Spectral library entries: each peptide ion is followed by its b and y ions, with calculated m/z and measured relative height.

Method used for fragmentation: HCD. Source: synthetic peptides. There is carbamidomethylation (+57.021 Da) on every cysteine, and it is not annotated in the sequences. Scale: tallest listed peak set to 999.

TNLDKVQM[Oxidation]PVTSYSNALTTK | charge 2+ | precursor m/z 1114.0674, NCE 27
216.098	153	b2
349.208	201	y3
444.209	189	b4
572.304	214	b5
671.372	666	b6
734.404	185	y7
799.431	323	b7
892.467	400	y16 2+
946.466	567	b8
949.980	160	y17 2+
984.500	146	y9
1006.522	162	y18 2+
1085.547	721	y10
1142.587	154	b10
1281.668	999	y12
1428.704	208	y13
1556.762	406	y14

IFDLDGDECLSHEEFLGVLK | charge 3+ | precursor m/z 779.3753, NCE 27
147.113	33	y1
260.197	77	y2
261.160	189	b2
359.265	6	y3
376.187	251	b3
416.287	52	y4
489.271	8	b4
529.371	17	y5
536.295	7	y9 2+
579.811	5	y10 2+
604.298	22	b5
636.353	4	y11 2+
676.439	23	y6
716.369	35	y12 2+
780.890	87	y13 2+
805.482	21	y7
838.403	33	y14 2+
866.914	362	y15 2+
924.428	490	y16 2+
934.524	30	y8
980.970	312	y17 2+
1038.483	999	y18 2+
1038.965	763	b18 2+
1071.583	46	y9
1112.017	344	y19 2+
1158.615	83	y10
1271.699	20	y11
1660.680	7	b14

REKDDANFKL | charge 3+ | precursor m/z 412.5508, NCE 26
132.102	962	y1
260.197	365	y2
265.140	493	b4 2+
286.151	297	b2
322.654	999	b5 2+
358.172	296	b6 2+
407.265	270	y3
414.246	356	b3
415.194	466	b7 2+
488.728	641	b8 2+
521.308	380	y4
529.273	443	b4
552.775	994	b9 2+
592.345	367	y5
644.300	303	b5
707.372	146	y6
715.337	225	b6
822.399	45	y7
829.380	579	b7
976.448	469	b8

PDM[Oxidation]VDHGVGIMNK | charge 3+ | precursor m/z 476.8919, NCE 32
131.081	78	y2 2+
147.113	999	y1
213.087	340	b2
261.156	227	y2
356.142	84	b6 2+
384.653	311	b7 2+
392.196	221	y3
428.229	63	y8 2+
462.698	315	b9 2+
562.302	226	y5
608.794	83	y11 2+
666.308	386	y12 2+
718.392	232	y7
924.388	81	b9

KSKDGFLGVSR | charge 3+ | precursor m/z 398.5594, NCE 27
175.119	32	y1
181.113	7	y3 2+
209.624	8	y4 2+
216.134	25	b2
230.132	2	b4 2+
258.642	1	b5 2+
262.151	109	y2
266.166	52	y5 2+
332.177	31	b6 2+
339.700	2	y6 2+
344.229	5	b3
361.219	100	y3
388.719	33	b7 2+
417.229	3	b8 2+
418.241	999	y4
459.256	8	b4
466.764	2	b9 2+
489.772	18	y9 2+
516.278	15	b5
531.325	180	y5
533.288	111	y10 2+
663.346	65	b6
678.393	7	y6
735.415	17	y7
776.430	7	b7
833.452	6	b8
850.442	37	y8

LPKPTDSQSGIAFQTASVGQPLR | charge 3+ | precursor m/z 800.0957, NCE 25
175.119	98	y1
339.239	103	b3
385.256	687	y3
506.259	68	b10 2+
513.314	182	y4
528.793	123	y10 2+
562.801	132	b11 2+
570.336	999	y5
598.320	288	b12 2+
602.328	123	y11 2+
637.846	58	y12 2+
669.404	346	y6
671.854	186	b13 2+
735.883	265	b14 2+
756.436	940	y7
786.407	190	b15 2+
821.925	155	b16 2+
827.473	645	y8
865.441	109	b17 2+
867.457	59	b8
914.976	130	b18 2+
928.521	797	y9
943.486	81	b19 2+
954.489	60	b9
1007.516	110	b20 2+
1011.511	174	b10
1056.580	387	y10
1124.595	240	b11
1195.632	335	b12
1203.648	256	y11
1274.685	153	y12
1342.700	107	b13
1470.759	47	b14

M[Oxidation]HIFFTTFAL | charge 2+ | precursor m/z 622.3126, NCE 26
132.102	399	y1
203.139	885	y2
285.102	76	b2
350.207	74	y3
398.186	208	b3
447.713	177	b7 2+
451.255	42	y4
521.247	196	b8 2+
545.254	97	b4
556.765	112	b9 2+
692.323	307	b5
793.370	213	b6
894.418	999	b7
1041.486	677	b8
1112.523	461	b9

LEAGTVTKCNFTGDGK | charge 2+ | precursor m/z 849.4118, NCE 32
147.113	99	y1
204.134	717	y2
243.134	781	b2
314.171	70	b3
319.161	112	y3
376.183	404	y4
477.230	337	y5
564.261	115	y10 2+
624.299	98	y6
664.319	80	y12 2+
692.830	261	y13 2+
728.348	779	y14 2+
738.342	109	y7
792.870	330	y15 2+
898.372	358	y8
1026.467	418	y9
1127.515	999	y10
1226.583	260	y11
1327.631	130	y12
1384.653	232	y13
1455.690	300	y14

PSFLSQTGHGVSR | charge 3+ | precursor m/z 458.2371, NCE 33
175.119	185	y1
185.092	570	b2
262.151	167	y2
278.154	245	y5 2+
306.664	80	y6 2+
332.160	212	b3
357.188	198	y7 2+
361.219	98	y3
418.241	740	y4
421.217	127	y8 2+
445.245	73	b4
464.733	999	y9 2+
521.275	559	y10 2+
532.277	42	b5
555.300	366	y5
594.810	300	y11 2+
612.321	727	y6
638.326	495	y12 2+
713.369	890	y7
761.383	26	b7
841.427	337	y8
928.460	989	y9
1041.544	230	y10

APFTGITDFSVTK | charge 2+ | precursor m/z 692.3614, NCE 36
147.113	210	y1
169.097	999	b2
248.160	576	y2
316.166	234	b3
347.229	185	y3
399.206	92	y7 2+
417.213	122	b4
434.261	385	y4
455.748	4	y8 2+
474.235	80	b5
484.258	5	y9 2+
581.329	458	y5
587.319	53	b6
656.843	48	y12 2+
688.366	16	b7
696.356	181	y6
797.404	441	y7
803.393	86	b8
910.488	116	y8
950.462	32	b9
967.509	472	y9
1037.494	9	b10
1068.557	531	y10
1136.562	5	b11
1215.626	284	y11
1312.678	11	y12